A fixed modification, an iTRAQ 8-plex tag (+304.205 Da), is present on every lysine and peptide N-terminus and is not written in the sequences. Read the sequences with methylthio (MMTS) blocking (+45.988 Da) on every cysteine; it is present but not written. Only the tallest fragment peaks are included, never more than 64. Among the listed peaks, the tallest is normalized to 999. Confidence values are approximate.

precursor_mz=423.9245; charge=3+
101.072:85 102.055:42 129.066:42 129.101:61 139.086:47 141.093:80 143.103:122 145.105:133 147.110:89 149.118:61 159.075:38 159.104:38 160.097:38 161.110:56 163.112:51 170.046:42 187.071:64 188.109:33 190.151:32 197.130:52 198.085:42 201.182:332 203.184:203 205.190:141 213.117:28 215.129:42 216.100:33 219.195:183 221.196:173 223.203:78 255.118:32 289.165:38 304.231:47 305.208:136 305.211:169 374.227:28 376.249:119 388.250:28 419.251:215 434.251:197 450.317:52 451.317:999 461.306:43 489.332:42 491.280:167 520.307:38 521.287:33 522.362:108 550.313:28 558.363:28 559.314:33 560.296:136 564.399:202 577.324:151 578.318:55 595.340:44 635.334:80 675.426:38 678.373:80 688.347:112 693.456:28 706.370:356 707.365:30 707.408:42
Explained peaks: 451.317 (y(1) +K) | 564.399 (y(2) +I) | 693.456 (y(3) +E) | 376.249 (b(1) +A) | 520.307 (b(3) +SG) | 577.324 (b(4) +G) | 706.370 (b(5) +E) | 675.426 (y(3)-H2O) | 559.314 (b(4)-H2O) | 688.347 (b(5)-H2O) | 678.373 (a(5)) | 102.055 (E immonium) | 305.211 (whole tag)
Sequence: ASGGEIK (confident, 98%)
Monoisotopic mass: 1268.7550 Da
Share of listed intensity explained: 37%
Cleavages seen: 5 of 6
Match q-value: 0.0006
Protein's organism: Homo sapiens
Order taken from the database: S2-G3

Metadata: Source species: Homo sapiens. Sample details: strain: Calu-3; material: cells. Enzyme used for proteolysis: trypsin. The instrument in this experiment was TripleTOF 5600.